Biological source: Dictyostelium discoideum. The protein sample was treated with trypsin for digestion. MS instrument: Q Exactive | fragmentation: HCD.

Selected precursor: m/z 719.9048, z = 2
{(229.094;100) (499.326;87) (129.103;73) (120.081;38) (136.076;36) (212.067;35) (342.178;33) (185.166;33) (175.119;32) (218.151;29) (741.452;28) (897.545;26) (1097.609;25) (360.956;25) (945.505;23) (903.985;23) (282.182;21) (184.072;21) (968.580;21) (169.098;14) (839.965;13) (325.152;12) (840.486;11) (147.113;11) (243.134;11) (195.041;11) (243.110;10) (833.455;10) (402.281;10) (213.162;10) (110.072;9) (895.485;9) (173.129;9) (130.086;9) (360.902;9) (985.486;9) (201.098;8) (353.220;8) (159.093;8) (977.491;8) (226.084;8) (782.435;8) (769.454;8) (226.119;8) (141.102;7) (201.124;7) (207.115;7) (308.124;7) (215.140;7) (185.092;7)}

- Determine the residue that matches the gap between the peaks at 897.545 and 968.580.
  The gap equals 71.035 and corresponds to alanine (A), which has a residue mass of 71.037.

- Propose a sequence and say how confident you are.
  NNLEAGVLEPAIAK, confident, 99%

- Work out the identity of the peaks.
  * 129.103 = y1-H2O
* 130.086 = y1-NH3
* 141.102 = internal PA-CO
* 147.113 = y1
* 169.098 = internal PA
* 185.166 = internal VL-CO
* 201.098 = a2
* 201.124 = y2-NH3
* 212.067 = b2-NH3
* 213.162 = internal VL
* 215.140 = internal LE-CO
* 218.151 = y2
* 229.094 = b2
* 243.134 = internal LE
* 282.182 = internal PAI
* 325.152 = b3-NH3
* 342.178 = b3
* 353.220 = internal PAIA
* 499.326 = y5
* 741.452 = y7
* 897.545 = y9
* 968.580 = y10

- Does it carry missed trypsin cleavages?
  None present.

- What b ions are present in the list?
  b2 and b3.